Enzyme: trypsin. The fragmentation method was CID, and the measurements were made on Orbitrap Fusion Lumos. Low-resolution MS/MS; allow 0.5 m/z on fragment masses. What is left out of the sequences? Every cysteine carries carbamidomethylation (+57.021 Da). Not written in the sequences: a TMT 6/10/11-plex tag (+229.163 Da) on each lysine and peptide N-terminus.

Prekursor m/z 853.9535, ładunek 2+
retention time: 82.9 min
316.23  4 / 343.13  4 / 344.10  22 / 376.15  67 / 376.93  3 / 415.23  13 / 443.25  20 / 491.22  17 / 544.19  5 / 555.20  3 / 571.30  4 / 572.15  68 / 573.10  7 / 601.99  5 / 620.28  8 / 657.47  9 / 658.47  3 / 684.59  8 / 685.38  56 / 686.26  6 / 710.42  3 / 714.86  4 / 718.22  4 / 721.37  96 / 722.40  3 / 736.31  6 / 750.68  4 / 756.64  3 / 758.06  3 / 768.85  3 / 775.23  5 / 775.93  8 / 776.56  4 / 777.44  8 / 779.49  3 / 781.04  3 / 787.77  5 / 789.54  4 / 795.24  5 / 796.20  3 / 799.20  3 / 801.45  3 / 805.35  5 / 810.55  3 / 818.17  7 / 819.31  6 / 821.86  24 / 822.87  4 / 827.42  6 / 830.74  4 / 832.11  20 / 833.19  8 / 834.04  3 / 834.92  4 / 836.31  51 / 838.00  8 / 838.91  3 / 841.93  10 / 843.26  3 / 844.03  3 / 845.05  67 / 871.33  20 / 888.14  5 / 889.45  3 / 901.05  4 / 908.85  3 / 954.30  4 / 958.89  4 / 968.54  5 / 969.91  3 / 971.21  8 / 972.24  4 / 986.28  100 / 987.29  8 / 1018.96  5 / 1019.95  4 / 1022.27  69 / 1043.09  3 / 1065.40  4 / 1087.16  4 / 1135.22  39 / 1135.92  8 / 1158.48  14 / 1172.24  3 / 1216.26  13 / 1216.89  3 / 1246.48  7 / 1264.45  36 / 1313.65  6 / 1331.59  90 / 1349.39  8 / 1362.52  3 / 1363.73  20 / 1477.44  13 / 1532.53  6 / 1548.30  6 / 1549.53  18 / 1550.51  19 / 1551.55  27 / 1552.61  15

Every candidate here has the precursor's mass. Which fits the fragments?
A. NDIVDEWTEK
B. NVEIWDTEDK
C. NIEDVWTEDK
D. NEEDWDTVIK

The answer is B.

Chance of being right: 99%
Marked peaks:
ion	m/z
a1	316.23
b1	344.10
y1	376.15
a2	415.23
b2	443.25
y2	491.22
a3	544.19
b3-NH3	555.20
b3	572.15
b3 M+1	573.10
y3	620.28
a4	657.47
b4	685.38
b4 M+1	686.26
y4	721.37
y4 M+1	722.40
y5	836.31
prec-H2O^2	845.05
b5	871.33
b6-H2O	968.54
b6	986.28
b6 M+1	987.29
y6	1022.27
y7	1135.22
b8	1216.26
y8-H2O	1246.48
y8	1264.45
b9-H2O	1313.65
b9	1331.59
y9	1363.73